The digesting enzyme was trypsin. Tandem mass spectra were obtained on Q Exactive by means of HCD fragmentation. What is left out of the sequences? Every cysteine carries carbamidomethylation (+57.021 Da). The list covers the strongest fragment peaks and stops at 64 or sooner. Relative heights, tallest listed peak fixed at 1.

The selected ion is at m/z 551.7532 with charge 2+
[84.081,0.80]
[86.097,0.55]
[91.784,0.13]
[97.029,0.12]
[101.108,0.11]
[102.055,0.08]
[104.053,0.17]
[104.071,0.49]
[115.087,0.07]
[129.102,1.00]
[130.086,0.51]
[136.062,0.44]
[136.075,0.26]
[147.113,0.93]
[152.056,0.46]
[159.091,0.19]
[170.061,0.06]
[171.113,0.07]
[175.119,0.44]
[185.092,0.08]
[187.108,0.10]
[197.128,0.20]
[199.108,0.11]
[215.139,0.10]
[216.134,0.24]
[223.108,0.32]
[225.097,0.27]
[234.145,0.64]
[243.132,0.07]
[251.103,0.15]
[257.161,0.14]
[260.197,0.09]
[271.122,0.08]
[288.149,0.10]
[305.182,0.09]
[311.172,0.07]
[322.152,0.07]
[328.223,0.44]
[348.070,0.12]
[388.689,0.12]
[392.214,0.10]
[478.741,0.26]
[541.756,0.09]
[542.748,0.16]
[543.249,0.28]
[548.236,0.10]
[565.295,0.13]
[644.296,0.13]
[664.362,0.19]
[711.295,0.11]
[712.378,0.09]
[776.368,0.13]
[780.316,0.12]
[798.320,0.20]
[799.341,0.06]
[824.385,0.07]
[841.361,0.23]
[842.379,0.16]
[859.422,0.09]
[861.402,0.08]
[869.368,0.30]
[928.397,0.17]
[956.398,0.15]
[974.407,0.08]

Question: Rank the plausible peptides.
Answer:
  MREMYSASK (prob. 99%)

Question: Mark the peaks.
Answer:
imm K-NH3: 84.081
imm K: 101.108
imm E: 102.055
imm M: 104.053
y1-H2O: 129.102
y1-NH3: 130.086
imm Y: 136.075
y1: 147.113
y2-H2O: 216.134
y2: 234.145
b2-NH3: 271.122
b2: 288.149
y3: 305.182
y4: 392.214
parent-H2O^2+: 542.748
b4: 548.236
b5: 711.295
b6-H2O: 780.316
b6: 798.320
b7: 869.368
a8: 928.397
b8: 956.398